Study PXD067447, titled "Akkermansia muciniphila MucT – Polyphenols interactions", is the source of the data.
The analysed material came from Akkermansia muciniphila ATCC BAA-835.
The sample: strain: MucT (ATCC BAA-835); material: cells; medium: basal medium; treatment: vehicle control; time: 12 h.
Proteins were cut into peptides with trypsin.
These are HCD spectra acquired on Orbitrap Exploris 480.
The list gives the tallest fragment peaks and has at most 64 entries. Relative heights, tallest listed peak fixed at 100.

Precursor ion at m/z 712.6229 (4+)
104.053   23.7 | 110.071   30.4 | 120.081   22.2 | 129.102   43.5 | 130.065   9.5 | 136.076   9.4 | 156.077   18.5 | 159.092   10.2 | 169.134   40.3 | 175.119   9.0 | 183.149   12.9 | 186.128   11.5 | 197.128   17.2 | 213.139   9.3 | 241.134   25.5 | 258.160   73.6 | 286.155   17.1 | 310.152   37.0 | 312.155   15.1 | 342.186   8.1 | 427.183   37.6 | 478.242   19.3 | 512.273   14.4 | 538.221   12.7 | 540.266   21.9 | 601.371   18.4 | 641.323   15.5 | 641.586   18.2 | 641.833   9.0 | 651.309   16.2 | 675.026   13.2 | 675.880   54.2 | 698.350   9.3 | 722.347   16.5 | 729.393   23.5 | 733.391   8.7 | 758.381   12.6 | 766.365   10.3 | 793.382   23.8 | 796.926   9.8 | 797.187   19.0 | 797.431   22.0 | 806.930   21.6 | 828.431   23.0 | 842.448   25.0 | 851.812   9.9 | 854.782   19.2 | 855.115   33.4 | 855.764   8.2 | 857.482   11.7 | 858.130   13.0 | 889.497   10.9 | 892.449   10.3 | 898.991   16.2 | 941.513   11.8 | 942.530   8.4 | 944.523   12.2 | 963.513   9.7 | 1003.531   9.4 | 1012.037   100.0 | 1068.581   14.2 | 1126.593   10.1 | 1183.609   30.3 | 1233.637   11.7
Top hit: WVPVDDLPELAFDHRDIIDLALER
Posterior probability: 0.99
Molecular formula: C130H199N33O39
Theoretical neutral mass: 2846.4603 Da
Error: +0.8 ppm
Explained intensity: 48%
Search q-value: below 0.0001
Source protein: NUDIX hydrolase (Amuc_0278, B2UMR4)
Residues: 133-156
Peaks accounted for:
104.053   23.7 none | 110.071   30.4 Imm-H | 120.081   22.2 Imm-F | 129.102   43.5 none | 130.065   9.5 none | 136.076   9.4 none | 156.077   18.5 none | 159.092   10.2 Imm-W | 169.134   40.3 none | 175.119   9.0 y1 | 183.149   12.9 none | 186.128   11.5 none | 197.128   17.2 none | 213.139   9.3 none | 241.134   25.5 none | 258.160   73.6 a2 | 286.155   17.1 b2 | 310.152   37.0 none | 312.155   15.1 PVD internal | 342.186   8.1 none | 427.183   37.6 PVDD internal | 478.242   19.3 none | 512.273   14.4 none | 538.221   12.7 none | 540.266   21.9 PVDDL internal | 601.371   18.4 y5 | 641.323   15.5 none | 641.586   18.2 none | 641.833   9.0 none | 651.309   16.2 none | 675.026   13.2 y17^3+ | 675.880   54.2 y11^2+ | 698.350   9.3 none | 722.347   16.5 none | 729.393   23.5 none | 733.391   8.7 y12^2+ | 758.381   12.6 none | 766.365   10.3 none | 793.382   23.8 none | 796.926   9.8 none | 797.187   19.0 none | 797.431   22.0 none | 806.930   21.6 y13^2+ | 828.431   23.0 none | 842.448   25.0 y14^2+ | 851.812   9.9 none | 854.782   19.2 y22^3+ | 855.115   33.4 y22^3+ M+1 | 855.764   8.2 none | 857.482   11.7 none | 858.130   13.0 none | 889.497   10.9 none | 892.449   10.3 none | 898.991   16.2 y15^2+ | 941.513   11.8 none | 942.530   8.4 none | 944.523   12.2 none | 963.513   9.7 y16^2+ | 1003.531   9.4 y17-NH3^2+ | 1012.037   100.0 y17^2+ | 1068.581   14.2 y18^2+ | 1126.593   10.1 none | 1183.609   30.3 y20^2+ | 1233.637   11.7 none
Probably co-isolated: HAEEALAAVLESIKEGVKESGKVQIIGFGTFATK/5 at m/z 712.39, with b6 651.309, b7 722.347, b8 793.382, y8 828.431, y9 941.513